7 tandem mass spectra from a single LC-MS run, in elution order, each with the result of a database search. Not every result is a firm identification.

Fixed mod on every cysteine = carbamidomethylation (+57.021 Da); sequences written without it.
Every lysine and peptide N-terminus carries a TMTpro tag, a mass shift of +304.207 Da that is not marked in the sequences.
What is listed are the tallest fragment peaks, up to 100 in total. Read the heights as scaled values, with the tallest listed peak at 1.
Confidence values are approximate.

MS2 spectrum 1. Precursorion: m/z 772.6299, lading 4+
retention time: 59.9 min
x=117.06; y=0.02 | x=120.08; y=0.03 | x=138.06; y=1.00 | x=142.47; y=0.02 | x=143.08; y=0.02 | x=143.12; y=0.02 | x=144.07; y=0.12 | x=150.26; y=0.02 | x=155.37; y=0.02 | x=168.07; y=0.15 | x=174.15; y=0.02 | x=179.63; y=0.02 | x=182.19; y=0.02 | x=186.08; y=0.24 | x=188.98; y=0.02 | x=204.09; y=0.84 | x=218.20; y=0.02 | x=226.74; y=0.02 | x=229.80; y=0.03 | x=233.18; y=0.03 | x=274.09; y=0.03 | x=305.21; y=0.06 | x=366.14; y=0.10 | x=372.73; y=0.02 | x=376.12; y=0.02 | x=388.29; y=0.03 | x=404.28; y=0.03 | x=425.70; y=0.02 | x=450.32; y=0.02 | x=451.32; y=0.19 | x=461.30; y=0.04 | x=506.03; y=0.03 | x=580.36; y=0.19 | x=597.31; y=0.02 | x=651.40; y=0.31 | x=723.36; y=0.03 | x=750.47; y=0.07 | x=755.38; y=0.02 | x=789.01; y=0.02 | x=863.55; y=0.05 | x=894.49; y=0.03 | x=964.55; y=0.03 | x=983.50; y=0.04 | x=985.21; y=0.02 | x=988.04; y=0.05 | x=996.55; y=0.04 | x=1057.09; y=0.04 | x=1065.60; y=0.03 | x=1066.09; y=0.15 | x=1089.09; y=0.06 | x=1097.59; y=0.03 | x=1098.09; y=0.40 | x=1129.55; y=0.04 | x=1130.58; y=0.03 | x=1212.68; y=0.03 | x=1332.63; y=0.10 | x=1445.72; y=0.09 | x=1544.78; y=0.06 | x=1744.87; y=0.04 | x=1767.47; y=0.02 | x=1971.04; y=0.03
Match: N[+1095.3966]M[+15.9949]TLFSDLVAEK, 90%
Precursor error: +1.4 ppm
Intensity explained: 73%
From protein: Collagen alpha-2(VI) chain (COL6A2, P12110)
Neutral mass: 3086.490 Da
Fragment matches: imm. F (120.08), HexNAc fragment oxonium (138.06), HexNAc fragment oxonium (144.07), HexNAc-2H2O oxonium (168.07), HexNAc-H2O oxonium (186.08), HexNAc oxonium (204.09), intact tag (305.21), HexHexNAc oxonium (366.14), y1 (451.32), y2 (580.36), y3 (651.40), y4 (750.47), y5 (863.55), Y0^2 (996.55), y7 (1065.60), Y1^2 (1098.09), b7 (1129.55), y8 (1212.68)

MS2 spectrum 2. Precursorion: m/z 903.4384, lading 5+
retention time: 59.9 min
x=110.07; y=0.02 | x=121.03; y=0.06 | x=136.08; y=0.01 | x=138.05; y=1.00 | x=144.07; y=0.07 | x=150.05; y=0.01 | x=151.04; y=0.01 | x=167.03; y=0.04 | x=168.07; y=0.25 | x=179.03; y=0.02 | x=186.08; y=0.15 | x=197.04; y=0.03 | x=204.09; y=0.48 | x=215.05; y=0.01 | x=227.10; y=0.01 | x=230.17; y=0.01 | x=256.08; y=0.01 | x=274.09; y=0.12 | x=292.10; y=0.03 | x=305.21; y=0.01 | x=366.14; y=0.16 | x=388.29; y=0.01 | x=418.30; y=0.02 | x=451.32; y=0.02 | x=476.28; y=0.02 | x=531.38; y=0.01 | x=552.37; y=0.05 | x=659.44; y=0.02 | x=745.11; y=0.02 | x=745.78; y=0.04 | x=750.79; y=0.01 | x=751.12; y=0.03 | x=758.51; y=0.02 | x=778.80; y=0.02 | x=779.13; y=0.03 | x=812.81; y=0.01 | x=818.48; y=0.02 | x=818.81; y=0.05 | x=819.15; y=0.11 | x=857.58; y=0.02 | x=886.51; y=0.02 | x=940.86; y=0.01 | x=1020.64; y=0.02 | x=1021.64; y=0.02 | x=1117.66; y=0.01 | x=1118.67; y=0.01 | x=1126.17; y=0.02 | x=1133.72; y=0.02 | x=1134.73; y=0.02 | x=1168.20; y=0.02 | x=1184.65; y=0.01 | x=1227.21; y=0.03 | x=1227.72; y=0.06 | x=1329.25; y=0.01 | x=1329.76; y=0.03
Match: LLQVVYLHSNNITK plus an N-glycan near 2263 Da; its composition is open, 90%
Neutral mass: 4512.156 Da
Fragment matches: imm. H (110.07), imm. Y (136.08), HexNAc fragment oxonium (138.05), HexNAc fragment oxonium (144.07), HexNAc-2H2O oxonium (168.07), HexNAc-H2O oxonium (186.08), HexNAc oxonium (204.09), NeuAc-H2O oxonium (274.09), NeuAc oxonium (292.10), intact tag (305.21), HexHexNAc oxonium (366.14), b1 (418.30), y1 (451.32), b2 (531.38), y2 (552.37), b3 (659.44), Y0^3 (750.79), b4 (758.51), Y1^3 (818.48), Y1^3 13C (818.81), Y1^3 13C2 (819.15), b5 (857.58), b6 (1020.64), b6 13C (1021.64), b7 (1133.72), b7 13C (1134.73), Y1^2 (1227.21), Y1^2 13C (1227.72)

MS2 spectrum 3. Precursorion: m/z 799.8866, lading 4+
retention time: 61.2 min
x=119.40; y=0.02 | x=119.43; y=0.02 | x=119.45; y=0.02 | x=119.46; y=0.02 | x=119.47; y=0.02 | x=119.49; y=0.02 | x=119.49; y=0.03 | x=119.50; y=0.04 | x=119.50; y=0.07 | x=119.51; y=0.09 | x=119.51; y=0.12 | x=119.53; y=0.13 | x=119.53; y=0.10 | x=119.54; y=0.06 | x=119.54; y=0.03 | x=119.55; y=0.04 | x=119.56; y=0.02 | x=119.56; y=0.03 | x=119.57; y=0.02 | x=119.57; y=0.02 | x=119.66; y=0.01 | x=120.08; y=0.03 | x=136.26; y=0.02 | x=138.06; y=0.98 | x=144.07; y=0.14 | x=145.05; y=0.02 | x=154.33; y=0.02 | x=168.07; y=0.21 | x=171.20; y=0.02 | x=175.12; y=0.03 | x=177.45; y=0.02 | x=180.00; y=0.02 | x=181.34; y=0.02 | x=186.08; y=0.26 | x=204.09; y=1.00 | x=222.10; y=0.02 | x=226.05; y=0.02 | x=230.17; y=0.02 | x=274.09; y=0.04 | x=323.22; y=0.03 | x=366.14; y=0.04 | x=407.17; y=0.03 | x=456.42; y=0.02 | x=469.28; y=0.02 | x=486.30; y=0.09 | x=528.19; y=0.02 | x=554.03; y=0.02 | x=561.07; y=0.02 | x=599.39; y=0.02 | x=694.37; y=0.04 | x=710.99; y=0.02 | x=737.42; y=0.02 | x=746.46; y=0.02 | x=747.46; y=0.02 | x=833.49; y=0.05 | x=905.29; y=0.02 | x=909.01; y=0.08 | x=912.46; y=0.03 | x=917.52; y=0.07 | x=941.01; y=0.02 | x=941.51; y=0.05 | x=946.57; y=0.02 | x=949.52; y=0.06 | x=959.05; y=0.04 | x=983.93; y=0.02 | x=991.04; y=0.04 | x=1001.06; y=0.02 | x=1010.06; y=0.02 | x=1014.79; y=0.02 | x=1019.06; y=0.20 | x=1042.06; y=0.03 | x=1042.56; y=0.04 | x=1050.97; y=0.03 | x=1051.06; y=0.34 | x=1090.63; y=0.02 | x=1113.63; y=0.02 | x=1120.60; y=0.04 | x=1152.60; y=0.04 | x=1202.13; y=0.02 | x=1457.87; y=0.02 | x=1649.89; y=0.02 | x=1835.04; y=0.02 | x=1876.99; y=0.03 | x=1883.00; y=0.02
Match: M[+15.9949]IEN[+1298.4760]GSLSFLPTLR, 90%
Precursor error: +3.4 ppm
Intensity explained: 60%
From protein: Biglycan (BGN, P21810)
Neutral mass: 3195.517 Da
Fragment matches: imm. F (120.08), HexNAc fragment oxonium (138.06), HexNAc fragment oxonium (144.07), HexNAc-2H2O oxonium (168.07), y1 (175.12), HexNAc-H2O oxonium (186.08), HexNAc oxonium (204.09), HexHexNAc oxonium (366.14), y4-NH3 (469.28), y4 (486.30), Hex2HexNAc oxonium (528.19), y5 (599.39), b3 (694.37), y6 (746.46), y7 (833.49), y8 (946.57), Y0^2 (949.52), Y1^2 (1051.06), y10 (1090.63)

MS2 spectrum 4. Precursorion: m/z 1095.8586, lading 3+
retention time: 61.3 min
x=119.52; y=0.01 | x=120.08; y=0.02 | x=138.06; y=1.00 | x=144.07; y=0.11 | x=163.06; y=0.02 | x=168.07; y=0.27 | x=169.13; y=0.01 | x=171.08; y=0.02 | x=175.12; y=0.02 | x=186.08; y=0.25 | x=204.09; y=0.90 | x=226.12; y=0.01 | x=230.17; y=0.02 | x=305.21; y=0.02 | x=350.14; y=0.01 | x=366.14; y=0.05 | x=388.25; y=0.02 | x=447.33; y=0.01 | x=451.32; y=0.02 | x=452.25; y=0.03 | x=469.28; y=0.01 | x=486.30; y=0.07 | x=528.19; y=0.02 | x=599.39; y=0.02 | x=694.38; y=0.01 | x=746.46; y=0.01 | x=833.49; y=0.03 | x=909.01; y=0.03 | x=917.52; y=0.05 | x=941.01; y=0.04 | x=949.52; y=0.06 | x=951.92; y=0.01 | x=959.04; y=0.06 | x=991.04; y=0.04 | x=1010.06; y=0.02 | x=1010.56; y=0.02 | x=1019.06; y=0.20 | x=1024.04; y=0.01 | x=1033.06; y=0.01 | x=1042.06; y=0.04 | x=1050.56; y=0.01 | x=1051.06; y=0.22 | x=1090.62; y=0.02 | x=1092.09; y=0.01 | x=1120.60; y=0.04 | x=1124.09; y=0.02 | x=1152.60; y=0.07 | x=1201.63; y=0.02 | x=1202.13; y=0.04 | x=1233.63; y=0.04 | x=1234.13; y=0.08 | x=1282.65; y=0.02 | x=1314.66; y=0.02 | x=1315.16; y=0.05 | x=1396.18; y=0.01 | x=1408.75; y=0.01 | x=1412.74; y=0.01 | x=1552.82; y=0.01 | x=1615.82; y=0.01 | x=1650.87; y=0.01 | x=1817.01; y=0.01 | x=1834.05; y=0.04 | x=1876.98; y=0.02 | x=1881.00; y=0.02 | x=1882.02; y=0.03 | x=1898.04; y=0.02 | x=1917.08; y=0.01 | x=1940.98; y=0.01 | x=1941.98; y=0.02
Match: M[+15.9949]IENGSLSFLPTLR plus an N-glycan near 1388 Da; its composition is open, 90%
Neutral mass: 3284.554 Da
Fragment matches: imm. F (120.08), HexNAc fragment oxonium (138.06), HexNAc fragment oxonium (144.07), HexNAc-2H2O oxonium (168.07), y1 (175.12), HexNAc-H2O oxonium (186.08), HexNAc oxonium (204.09), intact tag (305.21), HexHexNAc oxonium (366.14), b1 (452.25), y4-NH3 (469.28), y4 (486.30), Hex2HexNAc oxonium (528.19), y5 (599.39), b3 (694.38), y6 (746.46), y7 (833.49), Y0^2 (949.52), Y1^2 (1051.06), y10 (1090.62), Y1+Fuc^2 (1124.09), Y3^2 (1233.63), Y3^2 13C (1234.13), Y4^2 (1314.66), Y4^2 13C (1315.16), b10 (1412.74), Y0 (1898.04)

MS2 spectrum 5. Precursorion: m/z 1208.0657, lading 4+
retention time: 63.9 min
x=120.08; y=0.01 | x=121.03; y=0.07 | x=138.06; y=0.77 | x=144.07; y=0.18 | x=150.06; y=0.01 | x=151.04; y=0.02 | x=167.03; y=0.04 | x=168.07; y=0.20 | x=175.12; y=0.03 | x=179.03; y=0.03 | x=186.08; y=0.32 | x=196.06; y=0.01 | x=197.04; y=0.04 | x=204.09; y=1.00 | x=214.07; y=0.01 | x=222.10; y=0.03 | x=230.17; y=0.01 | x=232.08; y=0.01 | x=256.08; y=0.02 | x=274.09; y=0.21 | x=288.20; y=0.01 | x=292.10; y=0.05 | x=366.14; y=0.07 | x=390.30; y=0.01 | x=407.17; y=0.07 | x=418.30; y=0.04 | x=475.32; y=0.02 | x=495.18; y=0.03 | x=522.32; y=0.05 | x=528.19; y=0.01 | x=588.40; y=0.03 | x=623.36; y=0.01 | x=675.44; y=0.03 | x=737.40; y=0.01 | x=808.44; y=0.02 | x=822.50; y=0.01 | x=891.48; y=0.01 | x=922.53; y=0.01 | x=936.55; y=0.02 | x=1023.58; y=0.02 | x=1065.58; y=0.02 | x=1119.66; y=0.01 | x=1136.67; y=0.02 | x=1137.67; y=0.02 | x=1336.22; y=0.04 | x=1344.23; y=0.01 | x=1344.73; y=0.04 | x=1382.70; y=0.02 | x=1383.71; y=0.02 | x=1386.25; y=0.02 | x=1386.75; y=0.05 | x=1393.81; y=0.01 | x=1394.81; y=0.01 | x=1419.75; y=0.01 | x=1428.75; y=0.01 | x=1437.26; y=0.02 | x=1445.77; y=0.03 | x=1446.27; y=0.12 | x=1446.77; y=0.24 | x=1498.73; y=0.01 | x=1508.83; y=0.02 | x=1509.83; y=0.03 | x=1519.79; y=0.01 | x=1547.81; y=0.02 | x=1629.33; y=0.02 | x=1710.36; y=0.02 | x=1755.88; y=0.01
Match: LGLSFNSISAVDNGSLANTPHLR with an N-glycan of about 2142 Da, composition not settled, 90%
Neutral mass: 4828.234 Da
Fragment matches: imm. F (120.08), HexNAc fragment oxonium (138.06), HexNAc fragment oxonium (144.07), HexNAc-2H2O oxonium (168.07), y1 (175.12), HexNAc-H2O oxonium (186.08), HexNAc oxonium (204.09), NeuAc-H2O oxonium (274.09), y2 (288.20), NeuAc oxonium (292.10), HexHexNAc oxonium (366.14), a1 (390.30), b1 (418.30), b2 (475.32), y4 (522.32), Hex2HexNAc oxonium (528.19), b3 (588.40), y5 (623.36), b4 (675.44), y6 (737.40), y7 (808.44), b5 (822.50), b6 (936.55), b7 (1023.58), y10 (1065.58), b8 (1136.67), b8 13C (1137.67), Y0^2 (1344.23), Y0^2 13C (1344.73), b11 (1393.81), b11 13C (1394.81), Y1^2 (1445.77), b12 (1508.83), b12 13C (1509.83)

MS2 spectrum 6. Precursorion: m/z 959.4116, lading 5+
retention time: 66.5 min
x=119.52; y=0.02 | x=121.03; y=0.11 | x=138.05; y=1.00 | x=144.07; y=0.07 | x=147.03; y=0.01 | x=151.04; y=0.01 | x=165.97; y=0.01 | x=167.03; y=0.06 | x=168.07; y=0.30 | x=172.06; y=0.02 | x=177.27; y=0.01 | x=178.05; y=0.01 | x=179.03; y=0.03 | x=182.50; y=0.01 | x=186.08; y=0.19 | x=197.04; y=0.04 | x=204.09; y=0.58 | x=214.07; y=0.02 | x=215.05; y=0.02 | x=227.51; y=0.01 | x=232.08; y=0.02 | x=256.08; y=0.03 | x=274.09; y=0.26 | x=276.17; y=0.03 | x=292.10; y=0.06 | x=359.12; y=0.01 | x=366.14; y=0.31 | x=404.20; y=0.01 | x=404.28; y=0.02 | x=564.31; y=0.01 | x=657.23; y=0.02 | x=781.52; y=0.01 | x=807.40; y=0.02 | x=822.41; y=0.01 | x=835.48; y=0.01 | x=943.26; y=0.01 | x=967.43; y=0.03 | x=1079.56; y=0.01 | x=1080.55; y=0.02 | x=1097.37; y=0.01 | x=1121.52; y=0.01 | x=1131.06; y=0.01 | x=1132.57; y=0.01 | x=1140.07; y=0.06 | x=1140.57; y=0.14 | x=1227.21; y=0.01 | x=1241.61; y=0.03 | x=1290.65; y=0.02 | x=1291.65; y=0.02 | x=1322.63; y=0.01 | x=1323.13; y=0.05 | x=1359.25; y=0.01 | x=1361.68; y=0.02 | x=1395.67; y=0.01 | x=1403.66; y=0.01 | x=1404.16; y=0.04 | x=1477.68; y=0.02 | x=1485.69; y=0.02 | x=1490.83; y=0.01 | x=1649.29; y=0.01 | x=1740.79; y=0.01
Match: VCQDCPLLAPLNDTR, glycosylated (about 2717 Da of glycan, composition uncertain), 90%
Neutral mass: 4792.022 Da
Fragment matches: HexNAc fragment oxonium (138.05), HexNAc fragment oxonium (144.07), HexNAc-2H2O oxonium (168.07), HexNAc-H2O oxonium (186.08), HexNAc oxonium (204.09), NeuAc-H2O oxonium (274.09), y2 (276.17), NeuAc oxonium (292.10), HexHexNAc oxonium (366.14), b1 (404.28), b2 (564.31), HexHexNAcNeuAc oxonium (657.23), b4 (807.40), b5 (967.43), Y1^2 (1140.07), Y1^2 13C (1140.57), Y2^2 (1241.61), b8 (1290.65), b8 13C (1291.65), Y3^2 (1322.63), b9 (1361.68), Y4^2 (1403.66), Y4^2 13C (1404.16)

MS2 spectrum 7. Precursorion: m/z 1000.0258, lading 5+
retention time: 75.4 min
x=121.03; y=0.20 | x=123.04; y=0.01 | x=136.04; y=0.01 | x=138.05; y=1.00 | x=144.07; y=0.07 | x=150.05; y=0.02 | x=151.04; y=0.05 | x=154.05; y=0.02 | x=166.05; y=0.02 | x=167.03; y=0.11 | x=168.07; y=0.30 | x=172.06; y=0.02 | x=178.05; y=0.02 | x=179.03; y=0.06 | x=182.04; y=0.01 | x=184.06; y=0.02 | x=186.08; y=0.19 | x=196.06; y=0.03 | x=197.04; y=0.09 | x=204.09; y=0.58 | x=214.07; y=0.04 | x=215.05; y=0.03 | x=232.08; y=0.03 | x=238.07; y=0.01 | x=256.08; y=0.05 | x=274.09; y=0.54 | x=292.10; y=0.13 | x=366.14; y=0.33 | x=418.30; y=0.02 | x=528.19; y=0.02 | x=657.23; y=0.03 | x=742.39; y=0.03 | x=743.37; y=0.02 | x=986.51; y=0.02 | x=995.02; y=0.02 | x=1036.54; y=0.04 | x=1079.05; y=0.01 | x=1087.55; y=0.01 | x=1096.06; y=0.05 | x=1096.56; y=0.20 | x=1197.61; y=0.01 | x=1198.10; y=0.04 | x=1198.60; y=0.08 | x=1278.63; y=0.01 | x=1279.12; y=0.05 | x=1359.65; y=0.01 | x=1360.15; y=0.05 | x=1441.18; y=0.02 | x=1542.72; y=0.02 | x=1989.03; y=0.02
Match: no confident match
Neutral mass: 4995.093 Da

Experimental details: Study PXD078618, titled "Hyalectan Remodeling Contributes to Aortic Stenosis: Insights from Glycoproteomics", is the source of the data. The sample was obtained from Homo sapiens. Glycoproteomic profiling of human aortic valve leaflets to study extracellular matrix and proteoglycan (hyalectan) remodeling in calcific aortic valve disease. Control valves from transplant donors were compared with noncalcified and calcified regions of diseased valves, multiplexed by TMTpro labelling with a pooled reference channel. Guanidine HCl extracts of valve leaflets; reduction, alkylation, trypsin/LysC digestion, C18 cleanup, TMTpro 16plex labelling, HILIC-Z glycopeptide enrichment into 16 fractions; nanoLC C18 on Orbitrap Ascend with HCD-alt-EThcD. Experimental condition: material: aortic valve leaflet; extract: guanidine HCl extract, glycopeptide enriched (HILIC-Z); multiplexed groups: control valve, noncalcified and calcified regions of diseased valve, pooled reference. The protein sample was treated with trypsin for digestion. Mass spectrometer: Orbitrap Ascend. Fragmentation method: HCD.